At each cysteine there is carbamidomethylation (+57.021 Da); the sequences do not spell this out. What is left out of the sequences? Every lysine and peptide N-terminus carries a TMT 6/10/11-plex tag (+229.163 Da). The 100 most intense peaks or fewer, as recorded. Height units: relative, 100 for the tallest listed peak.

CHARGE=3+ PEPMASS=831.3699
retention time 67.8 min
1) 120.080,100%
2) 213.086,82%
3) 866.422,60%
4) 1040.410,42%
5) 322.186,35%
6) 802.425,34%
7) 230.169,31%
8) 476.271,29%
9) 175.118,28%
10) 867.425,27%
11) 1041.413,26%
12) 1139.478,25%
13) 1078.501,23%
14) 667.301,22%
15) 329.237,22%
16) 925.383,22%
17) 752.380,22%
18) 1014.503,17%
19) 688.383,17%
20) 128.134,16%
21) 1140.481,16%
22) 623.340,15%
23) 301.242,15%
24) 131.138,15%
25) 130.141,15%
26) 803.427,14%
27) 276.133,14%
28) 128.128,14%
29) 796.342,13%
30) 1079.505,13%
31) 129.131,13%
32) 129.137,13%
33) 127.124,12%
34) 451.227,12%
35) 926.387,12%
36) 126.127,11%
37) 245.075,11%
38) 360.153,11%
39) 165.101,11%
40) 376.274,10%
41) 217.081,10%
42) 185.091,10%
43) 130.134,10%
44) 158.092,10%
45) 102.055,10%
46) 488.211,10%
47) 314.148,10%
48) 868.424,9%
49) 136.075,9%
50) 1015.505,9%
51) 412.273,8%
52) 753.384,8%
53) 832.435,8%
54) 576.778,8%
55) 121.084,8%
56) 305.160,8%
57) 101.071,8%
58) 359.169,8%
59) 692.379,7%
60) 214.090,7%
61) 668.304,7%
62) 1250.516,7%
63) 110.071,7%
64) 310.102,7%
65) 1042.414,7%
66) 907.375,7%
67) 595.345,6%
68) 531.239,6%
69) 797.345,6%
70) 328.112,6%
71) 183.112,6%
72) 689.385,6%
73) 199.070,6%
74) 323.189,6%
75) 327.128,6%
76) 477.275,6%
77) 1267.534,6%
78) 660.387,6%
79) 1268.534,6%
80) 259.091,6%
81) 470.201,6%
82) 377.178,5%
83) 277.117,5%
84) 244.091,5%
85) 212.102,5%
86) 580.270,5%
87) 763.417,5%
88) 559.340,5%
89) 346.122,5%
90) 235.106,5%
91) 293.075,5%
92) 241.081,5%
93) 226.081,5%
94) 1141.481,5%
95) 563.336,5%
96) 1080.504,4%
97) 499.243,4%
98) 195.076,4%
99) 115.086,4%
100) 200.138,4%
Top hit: VM(+15.99)FENPDFQVDEESEEFR, probability 99%
Molecular formula: C106[13C]4H159N24[15N]O39S
Precursor error: -7.0 ppm
Matched intensity: 89%
Bond coverage: 16 of 17
From protein: Nucleolar protein 10 (Nol10, Q5RJG1)
Observed mass: 2491.088 Da
Stretches of unproven order: P6-D7
Matched peaks:
175.118: y1+
322.186: y2+
451.227: y3+
580.270: y4+
667.301: y5+
796.342: y6+
925.383: y7+
1040.410: y8+
1139.478: y9+
1267.534: y10+
329.237: b1+
476.271: b2+
623.340: b3+
752.380: b4+
866.422: b5+
1078.501: b7+
158.092: y1-NH3+
305.160: y2-NH3+
907.375: y7-H2O+
1250.516: y10-NH3+
412.273: b2-CH4SO+
559.340: b3-CH4SO+
688.383: b4-CH4SO+
802.425: b5-CH4SO+
1014.503: b7-CH4SO+
301.242: a1+
595.345: a3+
185.091: PD-CO internal
199.070: ES-H2O internal
212.102: NP internal
213.086: PD internal
217.081: ES internal
226.081: EN-H2O internal
241.081: EE-H2O internal
244.091: EN internal
245.075: DE internal
259.091: EE internal
276.133: FQ internal
277.117: FE internal
327.128: NPD internal
328.112: EES-H2O internal
346.122: EES internal
360.153: PDF internal
488.211: FENP internal
101.071: imm(Q)
102.055: imm(E)
120.080: imm(F)
230.169: whole tag
126.127: tag reporter
127.124: tag reporter
128.128: tag reporter
128.134: tag reporter
129.131: tag reporter
129.137: tag reporter
130.134: tag reporter
130.141: tag reporter
131.138: tag reporter
121.084: imm(F) isotope
214.090: PD internal isotope
323.189: y2+ isotope
477.275: b2+ isotope
668.304: y5+ isotope
689.385: b4-CH4SO+ isotope
753.384: b4+ isotope
797.345: y6+ isotope
803.427: b5-CH4SO+ isotope
867.425: b5+ isotope
868.424: b5+ 2nd isotope
926.387: y7+ isotope
1015.505: b7-CH4SO+ isotope
1041.413: y8+ isotope
1042.414: y8+ 2nd isotope
1079.505: b7+ isotope
1080.504: b7+ 2nd isotope
1140.481: y9+ isotope
1141.481: y9+ 2nd isotope
1268.534: y10+ isotope

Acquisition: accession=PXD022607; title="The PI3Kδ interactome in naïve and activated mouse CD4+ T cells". Sample source (organism): Mus musculus. Experimental condition: material: CD4+ T cell blasts; extract: streptavidin affinity purification; mixed: p110δ-AviTag vs control pull-down, unstimulated vs TCR-stimulated. For digestion, trypsin was used. Spectra were recorded on Q Exactive Plus using HCD fragmentation.